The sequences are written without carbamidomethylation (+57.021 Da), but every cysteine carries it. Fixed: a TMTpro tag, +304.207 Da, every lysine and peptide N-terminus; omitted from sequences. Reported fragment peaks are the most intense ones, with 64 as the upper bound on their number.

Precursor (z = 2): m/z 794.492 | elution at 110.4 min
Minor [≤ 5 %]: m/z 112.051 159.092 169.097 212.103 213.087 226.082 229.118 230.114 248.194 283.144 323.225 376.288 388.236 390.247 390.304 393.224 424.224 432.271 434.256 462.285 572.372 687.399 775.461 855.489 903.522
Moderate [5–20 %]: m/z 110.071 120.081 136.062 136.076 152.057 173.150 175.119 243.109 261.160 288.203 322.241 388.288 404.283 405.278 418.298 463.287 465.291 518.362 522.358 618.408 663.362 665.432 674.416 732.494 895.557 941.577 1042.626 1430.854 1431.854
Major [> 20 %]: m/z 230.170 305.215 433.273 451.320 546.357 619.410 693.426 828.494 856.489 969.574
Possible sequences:
1. QLFYLPAK: 99%
Modified residues: only the fixed ones
Elemental formula: C65[13C]14H124N12[15N]4O17
Monoisotopic mass: 1586.9681 Da
From protein: Mortality factor 4-like protein 1 (MORF4L1, Q9UBU8)
Location: 219-226
Protein's organism: Homo sapiens
Neutral mass: 1586.969 Da
Order not shown by the fragments: none
Labelled peaks: immonium F (120.081), immonium Y (136.076), internal PA (169.097), internal LF (261.160), tag ion (305.215), a(1) (405.278), internal LFY (424.224), b(1) (433.273), y(1) (451.320), a(2) (518.362), y(2) (522.358), b(2) (546.357), y(3) (619.410), a(3) (665.432), b(3) (693.426), y(4) (732.494), a(4) (828.494), b(4) (856.489), y(5) (895.557), a(5) (941.577), b(5) (969.574), y(6) (1042.626)

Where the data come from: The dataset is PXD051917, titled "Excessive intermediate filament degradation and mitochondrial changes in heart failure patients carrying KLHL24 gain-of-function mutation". The material is from Homo sapiens. Protease for the digest: trypsin. Instrument: Orbitrap Exploris 480 (fragmentation by HCD).